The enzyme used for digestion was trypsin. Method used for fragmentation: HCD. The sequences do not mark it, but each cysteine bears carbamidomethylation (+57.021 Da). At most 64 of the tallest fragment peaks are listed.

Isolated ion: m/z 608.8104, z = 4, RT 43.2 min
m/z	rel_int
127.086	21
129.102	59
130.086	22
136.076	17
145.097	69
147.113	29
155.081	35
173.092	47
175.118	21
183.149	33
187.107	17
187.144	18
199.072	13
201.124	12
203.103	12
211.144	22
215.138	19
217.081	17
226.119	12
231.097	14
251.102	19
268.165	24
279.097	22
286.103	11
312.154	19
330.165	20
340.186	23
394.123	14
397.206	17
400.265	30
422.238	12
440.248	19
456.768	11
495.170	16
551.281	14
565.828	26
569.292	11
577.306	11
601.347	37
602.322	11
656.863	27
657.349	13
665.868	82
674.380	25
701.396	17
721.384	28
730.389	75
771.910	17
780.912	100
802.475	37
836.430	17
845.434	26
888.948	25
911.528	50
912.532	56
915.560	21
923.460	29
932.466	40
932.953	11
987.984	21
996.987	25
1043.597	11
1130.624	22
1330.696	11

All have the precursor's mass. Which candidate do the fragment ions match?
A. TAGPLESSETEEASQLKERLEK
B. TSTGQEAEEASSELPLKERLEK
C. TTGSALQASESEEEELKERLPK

It is A, TAGPLESSETEEASQLKERLEK.

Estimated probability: 99%
Ions assigned:
780.912 y13²⁺
665.868 y11²⁺
730.389 y12²⁺
145.097 a2
129.102 y1-H2O
173.092 b2
932.466 y16²⁺
802.475 y6
601.347 y10²⁺
155.081 b2-H2O
183.149 int PL-CO
147.113 y1
923.460 y16-H2O²⁺
721.384 y12-H2O²⁺
656.863 y11-H2O²⁺
845.434 y14²⁺
565.828 y9²⁺
674.380 y5
996.987 y17²⁺
888.948 y15²⁺
268.165 y6³⁺
340.186 int PLE
130.086 y1-NH3
211.144 int PL
987.984 y17-H2O²⁺
915.560 y7
330.165 int LES
440.248 b5
312.154 int LES-H2O
217.081 int ES
771.910 y13-H2O²⁺
836.430 y14-H2O²⁺
397.206 int GPLE
551.281 b6-H2O
231.097 int ET
657.349 y5-NH3
199.072 int ES-H2O
203.103 int ET-CO
226.119 int AGP
422.238 b5-H2O
569.292 b6